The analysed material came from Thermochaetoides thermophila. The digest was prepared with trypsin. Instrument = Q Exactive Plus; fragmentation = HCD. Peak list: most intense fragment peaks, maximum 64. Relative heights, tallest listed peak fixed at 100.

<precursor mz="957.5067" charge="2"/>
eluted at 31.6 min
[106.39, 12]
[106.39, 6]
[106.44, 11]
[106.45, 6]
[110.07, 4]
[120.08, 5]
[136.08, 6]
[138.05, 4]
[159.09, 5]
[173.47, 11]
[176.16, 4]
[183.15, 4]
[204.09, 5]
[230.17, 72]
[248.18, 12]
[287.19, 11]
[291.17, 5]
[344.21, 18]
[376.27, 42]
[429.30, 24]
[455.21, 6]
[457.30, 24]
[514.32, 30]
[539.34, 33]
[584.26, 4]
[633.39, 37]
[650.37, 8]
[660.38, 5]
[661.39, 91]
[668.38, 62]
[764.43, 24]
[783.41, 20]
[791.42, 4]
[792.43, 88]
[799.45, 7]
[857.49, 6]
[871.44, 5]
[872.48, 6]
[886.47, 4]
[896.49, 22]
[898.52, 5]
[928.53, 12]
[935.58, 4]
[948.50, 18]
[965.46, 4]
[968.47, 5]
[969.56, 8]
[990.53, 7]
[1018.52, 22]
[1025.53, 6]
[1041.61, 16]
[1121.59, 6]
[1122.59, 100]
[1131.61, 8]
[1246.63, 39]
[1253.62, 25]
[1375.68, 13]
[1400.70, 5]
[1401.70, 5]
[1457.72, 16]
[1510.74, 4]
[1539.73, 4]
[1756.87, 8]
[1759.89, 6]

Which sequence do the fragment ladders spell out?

With m/z 957.5067 and charge 2+, the precursor has a neutral mass of 1912.999 Da.

Stepping through the y ions from the C-terminus, beginning from water plus a proton (19.018):
y1 376.27: +357.25 = K(+229.16)
y2 539.34: +163.07 = Y
y3 668.38: +129.04 = E
y4 783.41: +115.03 = D
y5 896.49: +113.08 = L/I
y6 1025.53: +129.04 = E
y7 1122.59: +97.06 = P
y8 1253.62: +131.03 = M
y9 1400.70: +147.08 = F
y10 1457.72: +57.02 = G
Subtract the last y ion from the whole peptide (MH+): 456.29 = perhaps A + R, or L/I + N, or Q + V, after taking off the terminal +229.16 (order unknown)

Stepping through the b ions from the N-terminus, beginning from a proton (1.007):
b1 287.19: +286.18 = G with the terminal +229.16
b2 344.21: +57.02 = G
b3 457.30: +113.09 = L/I
b4 514.32: +57.02 = G
b5 661.39: +147.07 = F
b6 792.43: +131.04 = M
b8 1018.52: +226.09 = perhaps E + P (order unknown)
b9 1131.61: +113.09 = L/I
b10 1246.63: +115.02 = D
b11 1375.68: +129.05 = E
Mass difference, last b ion to MH+ minus H2O: 520.32 = perhaps K(+229.16) + Y (order unknown)

Result: (tmt)-GGLGFMPELDEYK(tmt), 1913.001 Da (calculated). Caveat: nothing in these steps tells L from I.

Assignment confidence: firm
Marked peaks:
imm. F 120.08
imm. Y 136.08
cleaved tag 230.17
b1 287.19
b2 344.21
y1 376.27
a3 429.30
PELD internal 455.21
b3 457.30
b4 514.32
y2 539.34
PELDE internal 584.26
a5 633.39
y3-H2O 650.37
b5 661.39
y3 668.38
a6 764.43
y4 783.41
b6 792.43
y5 896.49
p-H2O²⁺ 948.50
a8 990.53
b8 1018.52
y6 1025.53
y7 1122.59
b9 1131.61
b10 1246.63
y8 1253.62
b11 1375.68
y9 1400.70
y9+i 1401.70
y10 1457.72